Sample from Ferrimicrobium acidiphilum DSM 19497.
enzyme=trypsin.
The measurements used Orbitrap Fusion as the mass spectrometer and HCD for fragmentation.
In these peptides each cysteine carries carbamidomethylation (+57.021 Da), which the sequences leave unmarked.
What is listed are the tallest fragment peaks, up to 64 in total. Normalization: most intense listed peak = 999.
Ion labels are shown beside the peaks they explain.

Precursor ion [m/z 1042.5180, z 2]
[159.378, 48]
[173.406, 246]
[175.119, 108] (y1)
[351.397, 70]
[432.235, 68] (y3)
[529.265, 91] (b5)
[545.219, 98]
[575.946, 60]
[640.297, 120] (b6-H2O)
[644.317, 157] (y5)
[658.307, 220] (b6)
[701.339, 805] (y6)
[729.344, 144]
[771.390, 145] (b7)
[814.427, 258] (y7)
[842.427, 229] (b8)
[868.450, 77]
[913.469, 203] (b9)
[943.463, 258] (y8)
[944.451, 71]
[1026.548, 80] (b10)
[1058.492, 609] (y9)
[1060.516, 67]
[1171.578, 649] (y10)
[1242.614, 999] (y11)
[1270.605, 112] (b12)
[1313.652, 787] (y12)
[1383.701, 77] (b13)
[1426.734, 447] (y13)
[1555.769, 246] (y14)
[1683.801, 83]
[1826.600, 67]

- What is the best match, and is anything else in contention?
  1. LASEQELAALDEIGPDWAR - 99%

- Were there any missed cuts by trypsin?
  Count: 0.

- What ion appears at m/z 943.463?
  m/z 943.463 represents y8, namely the last 8 residues (EIGPDWAR), charge 1+.

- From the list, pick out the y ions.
  y1, y3, y5, y6, y7, y8, y9, y10, y11, y12, y13 and y14.

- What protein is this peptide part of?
  DNA integrity scanning protein DisA (disA, A0A0D8FUP1), residues 331 to 349.